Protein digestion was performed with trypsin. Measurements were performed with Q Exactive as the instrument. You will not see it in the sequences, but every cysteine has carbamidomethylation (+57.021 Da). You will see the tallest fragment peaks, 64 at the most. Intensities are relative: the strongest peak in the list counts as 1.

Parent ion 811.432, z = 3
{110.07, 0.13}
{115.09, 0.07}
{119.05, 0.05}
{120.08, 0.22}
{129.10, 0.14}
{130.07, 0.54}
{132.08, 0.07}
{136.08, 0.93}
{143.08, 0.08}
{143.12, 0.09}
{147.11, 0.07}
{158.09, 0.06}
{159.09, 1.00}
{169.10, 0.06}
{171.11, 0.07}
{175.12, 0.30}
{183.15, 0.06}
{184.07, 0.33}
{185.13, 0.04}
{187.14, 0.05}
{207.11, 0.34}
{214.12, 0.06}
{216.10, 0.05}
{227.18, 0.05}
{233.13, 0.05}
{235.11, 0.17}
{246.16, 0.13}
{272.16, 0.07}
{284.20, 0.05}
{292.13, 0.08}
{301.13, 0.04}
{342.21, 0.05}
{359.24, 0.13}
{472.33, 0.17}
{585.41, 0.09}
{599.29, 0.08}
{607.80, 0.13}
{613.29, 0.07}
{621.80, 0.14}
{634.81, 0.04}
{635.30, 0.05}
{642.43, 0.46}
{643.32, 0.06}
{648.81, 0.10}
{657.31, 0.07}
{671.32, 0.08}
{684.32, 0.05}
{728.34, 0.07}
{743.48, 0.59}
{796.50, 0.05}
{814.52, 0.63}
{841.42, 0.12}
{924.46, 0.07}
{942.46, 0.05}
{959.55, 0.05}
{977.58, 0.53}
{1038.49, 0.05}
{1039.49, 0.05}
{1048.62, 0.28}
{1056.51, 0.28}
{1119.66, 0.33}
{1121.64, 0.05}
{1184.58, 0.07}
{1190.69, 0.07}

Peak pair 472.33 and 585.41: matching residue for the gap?
Measured gap 113.08 versus residue mass 113.08: a match to leucine or isoleucine (L/I).

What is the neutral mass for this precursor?
Using (m/z − 1.00728) × 3, the mass is 2431.274 Da.

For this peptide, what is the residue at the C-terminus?
Arginine (R).

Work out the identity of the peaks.
110.07 Imm-H, 115.09 int AA-CO, 136.08 Imm-Y, 143.08 int AA, 143.12 int GI-CO, 158.09 y1-NH3, 159.09 Imm-W, 171.11 int GI, 175.12 y1, 185.13 int LA, 207.11 a2, 214.12 int AAA, 216.10 int TN, 227.18 int LL, 235.11 b2, 246.16 y2, 272.16 int GLT, 284.20 int GLL, 292.13 b3, 301.13 int NW, 342.21 y3-NH3, 359.24 y3, 472.33 y4, 585.41 y5, 613.29 b11-NH3++, 621.80 b11++, 642.43 y6, 643.32 a6, 648.81 b12-NH3++, 657.31 b12++, 671.32 b6, 684.32 b13-NH3++, 728.34 b7, 743.48 y7, 796.50 y8-H2O, 814.52 y8, 841.42 b8, 924.46 b9-H2O, 942.46 b9, 977.58 y9, 1039.49 b10-NH3, 1048.62 y10, 1056.51 b10, 1119.66 y11, 1190.69 y12

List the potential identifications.
#1 AYGIEHGLTNWAAAYATGLLLAR	99%

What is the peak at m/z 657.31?
Peak at m/z 657.31, assigned b12++: the first 12 residues (AYGIEHGLTNWA), charge 2+.

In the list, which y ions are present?
y1, y2, y3, y4, y5, y6, y7, y8, y9, y10, y11 and y12.